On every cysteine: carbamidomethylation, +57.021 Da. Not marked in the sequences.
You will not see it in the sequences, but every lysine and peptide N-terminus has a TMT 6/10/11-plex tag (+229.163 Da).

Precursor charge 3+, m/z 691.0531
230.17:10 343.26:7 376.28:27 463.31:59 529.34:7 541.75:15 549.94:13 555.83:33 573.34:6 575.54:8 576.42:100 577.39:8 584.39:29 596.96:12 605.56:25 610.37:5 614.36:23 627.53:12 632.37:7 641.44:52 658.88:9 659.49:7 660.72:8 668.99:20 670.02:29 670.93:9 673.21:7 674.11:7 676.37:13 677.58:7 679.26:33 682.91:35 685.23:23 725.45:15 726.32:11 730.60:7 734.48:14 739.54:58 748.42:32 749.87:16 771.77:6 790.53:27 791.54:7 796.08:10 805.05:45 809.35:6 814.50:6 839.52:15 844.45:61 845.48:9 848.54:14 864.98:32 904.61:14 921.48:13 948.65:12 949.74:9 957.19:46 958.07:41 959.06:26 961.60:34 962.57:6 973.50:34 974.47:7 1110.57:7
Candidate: GIELSDEHGNTILSK
How sure: almost certain, 98%
Mods: only the fixed ones; Chemical formula: C84[13C]8H153N21[15N]2O30; Monoisotopic mass: 2070.1363 Da; Mass error: +0.6 ppm; Share of listed intensity explained: 63%; Cleavages seen: 9 of 14; From protein: Abnormal spindle-like microcephaly-associated protein (ASPM, Q8IZT6); Residues: 1020-1034; Species: Homo sapiens; Observed mass: 2070.137 Da
Marked peaks:
376.28  y(1)
463.31  y(2)
529.34  b(3)
549.94  y(8)++
555.83  b(8)++
576.42  y(3)
577.39  y(3) iso1
584.39  b(9)++
605.56  y(9)-H2O++
614.36  y(9)++
632.37  b(10)-H2O++
641.44  b(10)++
682.91  b(11)-H2O++
685.23  prec-H2O+++
739.54  b(12)-H2O++
748.42  b(12)++
790.53  y(5)
791.54  y(5) iso1
796.08  b(13)-H2O++
805.05  b(13)++
839.52  b(14)-H2O++
844.45  b(6)
845.48  b(6) iso1
848.54  b(14)++
904.61  y(6)
961.60  y(7)
962.57  y(7) iso1
973.50  b(7)
974.47  b(7) iso1
1110.57  b(8)

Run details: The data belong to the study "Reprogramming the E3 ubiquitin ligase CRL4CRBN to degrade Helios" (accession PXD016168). The sample is from Homo sapiens. Sample details: run type: fraction series; strain: Jurkat; material: cells; health: T-cell acute lymphoblastic leukemia cell line; time: 4 hours; tmt channels: vehicle (DMSO) x3, ALV1 1 µM, ALV2 1 µM; fraction: 6. The protease here was trypsin. Mass spectrometer Orbitrap Fusion Lumos, fragmentation CID. Low-resolution MS/MS; allow 0.5 m/z on fragment masses.